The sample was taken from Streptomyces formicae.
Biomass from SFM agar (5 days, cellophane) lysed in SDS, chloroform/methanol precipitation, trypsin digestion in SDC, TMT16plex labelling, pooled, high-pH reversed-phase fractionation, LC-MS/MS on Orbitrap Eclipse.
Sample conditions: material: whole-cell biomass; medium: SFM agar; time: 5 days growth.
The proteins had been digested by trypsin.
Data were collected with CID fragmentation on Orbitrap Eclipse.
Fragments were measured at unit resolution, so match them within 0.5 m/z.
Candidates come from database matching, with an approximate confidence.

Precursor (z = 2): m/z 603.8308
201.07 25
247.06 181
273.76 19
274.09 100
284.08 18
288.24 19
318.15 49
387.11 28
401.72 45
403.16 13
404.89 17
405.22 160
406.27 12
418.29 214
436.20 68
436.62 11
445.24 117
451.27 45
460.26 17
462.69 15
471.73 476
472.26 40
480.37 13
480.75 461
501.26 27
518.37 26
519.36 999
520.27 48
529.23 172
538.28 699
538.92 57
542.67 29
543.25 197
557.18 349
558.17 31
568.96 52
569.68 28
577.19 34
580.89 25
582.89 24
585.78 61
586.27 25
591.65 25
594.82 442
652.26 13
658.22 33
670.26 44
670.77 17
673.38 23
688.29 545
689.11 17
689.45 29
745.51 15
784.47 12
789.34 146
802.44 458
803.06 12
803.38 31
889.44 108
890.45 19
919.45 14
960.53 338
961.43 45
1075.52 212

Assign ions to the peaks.
247.06 -> y2; 318.15 -> y3; 405.22 -> y4; 688.29 -> y7; 789.34 -> y8; 418.29 -> b1; 519.36 -> b2; 673.38 -> b4; 802.44 -> b5; 889.44 -> b6; 960.53 -> b7; 1075.52 -> b8; 387.11 -> y4-18; 670.26 -> y7-18; 501.26 -> b2-18; 784.47 -> b5-18; 594.82 -> precursor-18^2; 406.27 -> y4 iso1; 520.27 -> b2 iso1; 689.11 -> y7 iso1; 890.45 -> b6 iso1; 961.43 -> b7 iso1

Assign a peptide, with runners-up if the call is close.
[TMTpro]-LTPGESADL
Conf.: very strong

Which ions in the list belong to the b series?
b1, b2, b4, b5, b6, b7 and b8.

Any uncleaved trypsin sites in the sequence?
No, none.